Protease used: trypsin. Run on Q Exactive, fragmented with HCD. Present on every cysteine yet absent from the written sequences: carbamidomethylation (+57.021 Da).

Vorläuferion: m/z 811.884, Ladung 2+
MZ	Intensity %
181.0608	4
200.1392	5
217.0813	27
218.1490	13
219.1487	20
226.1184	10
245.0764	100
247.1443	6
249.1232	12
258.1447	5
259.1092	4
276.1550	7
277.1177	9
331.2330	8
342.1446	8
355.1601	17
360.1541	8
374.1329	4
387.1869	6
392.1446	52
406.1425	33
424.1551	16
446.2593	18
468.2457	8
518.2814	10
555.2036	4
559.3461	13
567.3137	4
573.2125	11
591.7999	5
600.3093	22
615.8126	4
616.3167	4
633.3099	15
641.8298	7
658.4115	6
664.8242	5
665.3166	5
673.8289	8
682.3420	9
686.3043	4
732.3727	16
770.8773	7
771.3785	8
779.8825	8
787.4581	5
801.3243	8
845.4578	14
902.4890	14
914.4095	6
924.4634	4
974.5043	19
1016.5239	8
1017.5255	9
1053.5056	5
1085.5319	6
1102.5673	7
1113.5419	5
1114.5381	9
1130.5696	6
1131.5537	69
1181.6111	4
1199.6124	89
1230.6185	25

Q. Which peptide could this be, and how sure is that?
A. EFM[+15.9949]PQEIVDLEEK
Confidence: confident

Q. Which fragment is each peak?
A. 276.1550 y2 | 518.2814 y4 | 633.3099 y5 | 732.3727 y6 | 845.4578 y7 | 974.5043 y8 | 1102.5673 y9 | 1199.6124 y10 | 600.3093 y10++ | 673.8289 y11++ | 277.1177 b2 | 424.1551 b3 | 258.1447 y2-H2O | 387.1869 y3-H2O | 1085.5319 y9-NH3 | 1181.6111 y10-H2O | 591.7999 y10-NH3++ | 641.8298 y11-CH4SO++ | 664.8242 y11-H2O++ | 665.3166 y11-NH3++ | 259.1092 b2-H2O | 360.1541 b3-CH4SO | 406.1425 b3-H2O | 249.1232 a2 | 779.8825 p-CH4SO++ | 355.1601 internal-PQE | 468.2457 internal-PQEI | 567.3137 internal-PQEIV | 682.3420 internal-PQEIVD

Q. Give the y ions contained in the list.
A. y2, y4, y5, y6, y7, y8, y9, y10 and y11.

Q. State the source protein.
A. Ferredoxin oxidoreductase beta subunit (forB1, O67255), residues 14 to 26.